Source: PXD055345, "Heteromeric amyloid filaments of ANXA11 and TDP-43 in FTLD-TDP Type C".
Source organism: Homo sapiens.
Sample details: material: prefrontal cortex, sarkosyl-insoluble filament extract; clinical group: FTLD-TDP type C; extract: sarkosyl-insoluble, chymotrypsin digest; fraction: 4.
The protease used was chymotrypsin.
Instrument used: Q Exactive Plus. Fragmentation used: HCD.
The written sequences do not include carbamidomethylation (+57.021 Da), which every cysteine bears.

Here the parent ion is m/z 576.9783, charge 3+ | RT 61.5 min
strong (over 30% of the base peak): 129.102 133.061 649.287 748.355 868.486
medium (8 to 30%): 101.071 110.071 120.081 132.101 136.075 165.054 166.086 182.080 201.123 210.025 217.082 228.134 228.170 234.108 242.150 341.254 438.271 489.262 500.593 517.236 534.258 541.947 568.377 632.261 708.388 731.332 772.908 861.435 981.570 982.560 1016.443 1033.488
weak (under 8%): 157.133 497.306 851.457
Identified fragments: 133.06 -> y1, 234.11 -> y2, 534.26 -> y5, 649.29 -> y6, 748.36 -> y7, 861.44 -> y8, 1033.49 -> y10, 228.17 -> b2, 341.25 -> b3, 568.38 -> b5, 868.49 -> b8, 981.57 -> b9, 217.08 -> y2-NH3, 517.24 -> y5-NH3, 632.26 -> y6-NH3, 731.33 -> y7-NH3, 438.27 -> b4-NH3, 851.46 -> b8-NH3, 228.13 -> int IN, 242.15 -> int LQ, 101.07 -> immonium Q
Interpretation: VKINLQGDIVDRGSTN
ID confidence: high, 98%
Molecular formula: C72H125N23O26 | Theoretical neutral mass: 1727.9166 Da | Mass error: -2.0 ppm | Matched intensity: 64% | Backbone bonds with an ion: 10 of 15 | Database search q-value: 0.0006 | Protein match: Alpha-adducin (ADD1, P35611) | Location: 198-213 | Order not fixed by the main ion series: V1-K2, N4-L5, G7-D8, R12-S14